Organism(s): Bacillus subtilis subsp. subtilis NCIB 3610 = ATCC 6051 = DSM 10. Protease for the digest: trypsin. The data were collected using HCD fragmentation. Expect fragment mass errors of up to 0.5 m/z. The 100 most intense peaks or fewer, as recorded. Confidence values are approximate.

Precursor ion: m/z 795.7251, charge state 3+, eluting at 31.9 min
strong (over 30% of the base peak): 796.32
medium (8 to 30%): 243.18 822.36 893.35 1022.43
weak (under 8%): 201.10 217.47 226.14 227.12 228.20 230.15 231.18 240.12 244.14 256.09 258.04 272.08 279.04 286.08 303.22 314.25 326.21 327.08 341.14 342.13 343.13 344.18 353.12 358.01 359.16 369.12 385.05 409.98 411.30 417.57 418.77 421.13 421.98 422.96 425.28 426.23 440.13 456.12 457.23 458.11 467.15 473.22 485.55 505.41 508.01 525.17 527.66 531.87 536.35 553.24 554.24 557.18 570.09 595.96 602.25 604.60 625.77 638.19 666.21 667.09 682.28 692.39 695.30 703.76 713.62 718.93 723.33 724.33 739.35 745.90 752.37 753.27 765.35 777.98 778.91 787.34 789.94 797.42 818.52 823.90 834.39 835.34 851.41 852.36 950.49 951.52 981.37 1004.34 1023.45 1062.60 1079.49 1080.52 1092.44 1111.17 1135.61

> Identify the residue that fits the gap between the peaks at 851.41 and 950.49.
Here the gap is 99.08, a match for valine (V) with its residue mass of 99.07.

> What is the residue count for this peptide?
It contains 20 residues.

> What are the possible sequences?
EKTEQDSYEPVEVQGLSYKR (confidence 0.99)

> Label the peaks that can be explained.
230.15 (a2), 240.12 (b2-H2O), 258.04 (b2), 286.08 (y2-NH3), 303.22 (y2), 341.14 (b3-H2O), 342.13 (b3-NH3), 359.16 (b3), 536.35 (y4-NH3), 553.24 (y4), 554.24 (y4+i), 666.21 (y5), 723.33 (y6), 724.33 (y6+i), 789.94 (precursor-H2O^3), 834.39 (y7-NH3), 851.41 (y7), 852.36 (y7+i), 950.49 (y8), 951.52 (y8+i), 981.37 (b8), 1062.60 (y9-NH3), 1079.49 (y9), 1092.44 (b9-H2O)

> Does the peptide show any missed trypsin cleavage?
2 missed: after K2 and K19.